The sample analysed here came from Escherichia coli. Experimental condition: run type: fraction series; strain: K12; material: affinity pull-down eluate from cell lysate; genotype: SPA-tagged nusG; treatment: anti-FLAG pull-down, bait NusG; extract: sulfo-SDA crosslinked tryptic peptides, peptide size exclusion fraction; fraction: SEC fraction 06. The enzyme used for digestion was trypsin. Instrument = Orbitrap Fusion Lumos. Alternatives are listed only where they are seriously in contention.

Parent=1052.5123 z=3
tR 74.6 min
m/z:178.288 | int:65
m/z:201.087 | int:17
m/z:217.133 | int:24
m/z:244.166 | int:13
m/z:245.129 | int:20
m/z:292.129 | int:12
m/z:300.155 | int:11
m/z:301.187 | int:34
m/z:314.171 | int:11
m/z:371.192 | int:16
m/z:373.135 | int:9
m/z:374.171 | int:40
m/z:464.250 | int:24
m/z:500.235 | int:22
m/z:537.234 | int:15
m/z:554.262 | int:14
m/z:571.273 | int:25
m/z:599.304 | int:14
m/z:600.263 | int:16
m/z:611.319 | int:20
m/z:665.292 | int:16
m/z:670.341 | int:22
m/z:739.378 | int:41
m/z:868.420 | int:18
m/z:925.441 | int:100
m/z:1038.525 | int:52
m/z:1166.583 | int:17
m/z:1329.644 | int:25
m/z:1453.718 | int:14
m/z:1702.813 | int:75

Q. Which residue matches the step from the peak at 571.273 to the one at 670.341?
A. Measured gap 99.068 versus residue mass 99.068: a match to valine (V).

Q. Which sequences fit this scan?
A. AEADLAVALEENNIPFEYQLGEGAFYGPK (very strong)

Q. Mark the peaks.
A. 201.09 b2, 217.13 internal-PF-CO, 244.17 y2, 245.13 internal-PF, 292.13 internal-YQ, 300.16 internal-ADL, 301.19 y3, 314.17 internal-ALE, 371.19 internal-ADLA, 373.14 internal-EEN, 374.17 internal-PFE, 464.25 y4, 500.24 b5, 537.23 internal-PFEY, 571.27 b6, 611.32 y5, 665.29 internal-PFEYQ, 670.34 b7, 739.38 y7, 868.42 y8, 925.44 y9, 1038.53 y10, 1166.58 y11, 1329.64 y12, 1453.72 b14, 1702.81 y15

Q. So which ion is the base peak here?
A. The ion y9 accounts for m/z 925.441: the last 9 residues (GEGAFYGPK), charge 1+.

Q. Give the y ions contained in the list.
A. y2, y3, y4, y5, y7, y8, y9, y10, y11, y12 and y15.

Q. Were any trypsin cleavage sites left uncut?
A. None.

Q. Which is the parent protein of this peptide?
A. Threonine--tRNA ligase (thrS, Q8XE27), residues 437 to 465.